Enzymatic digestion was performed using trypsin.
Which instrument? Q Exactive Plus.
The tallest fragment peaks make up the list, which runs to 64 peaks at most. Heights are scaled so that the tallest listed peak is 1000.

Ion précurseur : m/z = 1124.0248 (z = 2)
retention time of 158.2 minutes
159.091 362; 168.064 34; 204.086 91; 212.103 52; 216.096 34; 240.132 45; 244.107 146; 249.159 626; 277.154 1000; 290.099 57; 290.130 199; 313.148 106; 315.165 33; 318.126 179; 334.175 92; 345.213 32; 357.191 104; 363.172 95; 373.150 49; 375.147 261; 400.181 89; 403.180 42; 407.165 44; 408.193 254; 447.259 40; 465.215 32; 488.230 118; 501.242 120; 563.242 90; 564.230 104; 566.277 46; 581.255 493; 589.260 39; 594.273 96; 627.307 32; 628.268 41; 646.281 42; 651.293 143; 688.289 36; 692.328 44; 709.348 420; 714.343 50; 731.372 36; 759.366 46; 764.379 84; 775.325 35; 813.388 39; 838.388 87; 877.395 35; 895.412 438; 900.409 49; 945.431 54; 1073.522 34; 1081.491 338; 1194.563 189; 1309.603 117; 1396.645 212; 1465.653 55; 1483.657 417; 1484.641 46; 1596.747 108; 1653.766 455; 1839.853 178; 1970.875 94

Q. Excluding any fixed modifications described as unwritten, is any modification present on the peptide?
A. No, none.

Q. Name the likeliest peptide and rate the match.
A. YLMWGLSSDLWGEKPNTSY
Estimated probability: 99%
Could also be: none

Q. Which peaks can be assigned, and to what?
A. 159.09 is immonium W, 212.10 is internal-PN, 216.10 is internal-NT, 244.11 is internal-WG, 249.16 is a_2+, 277.15 is b_2+, 290.10 is internal-SSD, 290.13 is internal-MW-CO, 313.15 is internal-PNT, 315.17 is internal-GEK, 318.13 is internal-MW, 357.19 is internal-WGL, 373.15 is internal-WGE, 375.15 is internal-MWG, 400.18 is internal-PNTS, 403.18 is internal-LSSD, 408.19 is b_3+, 488.23 is internal-LMWG, 501.24 is internal-WGEK, 563.24 is y_5-H2O+, 564.23 is y_5-NH3+, 566.28 is a_4+, 581.26 is y_5+, 594.27 is b_4+, 651.29 is b_5+, 692.33 is y_6-NH3+, 709.35 is y_6+, 764.38 is b_6+, 838.39 is y_7+, 877.40 is y_8-H2O+, 895.41 is y_8+, 1081.49 is y_9+, 1194.56 is y_10+, 1309.60 is y_11+, 1396.65 is y_12+, 1465.65 is y_13-H2O+, 1483.66 is y_13+, 1596.75 is y_14+, 1653.77 is y_15+, 1839.85 is y_16+, 1970.88 is y_17+

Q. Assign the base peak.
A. m/z 277.154 corresponds to b_2+, i.e. the first 2 residues (YL), charge 1+.

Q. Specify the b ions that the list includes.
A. b2, b3, b4, b5 and b6.

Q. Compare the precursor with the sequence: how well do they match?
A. The deviation from the calculated m/z of 1124.0250 is -0.2 ppm.